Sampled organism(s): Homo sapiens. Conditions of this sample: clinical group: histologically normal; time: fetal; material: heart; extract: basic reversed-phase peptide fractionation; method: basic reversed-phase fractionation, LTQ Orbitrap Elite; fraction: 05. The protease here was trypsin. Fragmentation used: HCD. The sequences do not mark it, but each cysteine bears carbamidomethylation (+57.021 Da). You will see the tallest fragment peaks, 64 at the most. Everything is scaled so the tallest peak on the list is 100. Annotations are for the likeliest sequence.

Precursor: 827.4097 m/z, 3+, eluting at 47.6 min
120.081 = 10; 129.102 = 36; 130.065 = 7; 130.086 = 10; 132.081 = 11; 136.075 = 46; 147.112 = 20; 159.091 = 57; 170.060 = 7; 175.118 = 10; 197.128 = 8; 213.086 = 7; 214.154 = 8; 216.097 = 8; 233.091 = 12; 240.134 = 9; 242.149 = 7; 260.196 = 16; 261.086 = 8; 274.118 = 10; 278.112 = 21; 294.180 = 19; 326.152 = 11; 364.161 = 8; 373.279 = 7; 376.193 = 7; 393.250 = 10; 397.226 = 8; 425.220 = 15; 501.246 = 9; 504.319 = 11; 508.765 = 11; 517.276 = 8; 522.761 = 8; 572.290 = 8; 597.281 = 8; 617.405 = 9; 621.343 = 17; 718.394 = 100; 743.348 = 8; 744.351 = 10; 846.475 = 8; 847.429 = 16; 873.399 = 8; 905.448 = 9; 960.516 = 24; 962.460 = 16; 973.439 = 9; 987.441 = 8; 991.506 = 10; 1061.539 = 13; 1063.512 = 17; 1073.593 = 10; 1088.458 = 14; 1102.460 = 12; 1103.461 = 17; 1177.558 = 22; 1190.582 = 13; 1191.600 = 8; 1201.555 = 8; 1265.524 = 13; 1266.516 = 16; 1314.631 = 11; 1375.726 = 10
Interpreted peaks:
147.112  y(1) +K
294.180  y(2) +F
393.250  y(3) +V
197.128  y(3)(2+)
621.343  y(5) +PM
718.394  y(6) +P
847.429  y(7) +E
1063.512  y(9) +TD
1177.558  y(10) +N
501.246  b(4)
905.448  b(7) +KFE
1061.539  b(9) +GV
1190.582  b(10) +E
129.102  y(1)-18
130.086  y(1)-17
522.761  b(9)-17(2+)
873.399  b(15)-17(2+)
216.097  internal NT
326.152  internal PPM
425.220  internal PPMV
572.290  internal PPMVF
120.081  F immonium
159.091  W immonium
Rank 1: WGKEKFEGVELNTDEPPMVFK (99%)
Modifications: none; Monoisotopic mass: 2479.2093 Da; Precursor mass error: -0.8 ppm; Backbone bonds with an ion: 12 of 20; Source protein: Ubiquitin carboxyl-terminal hydrolase 14 (USP14, P54578); Observed mass: 2479.207 Da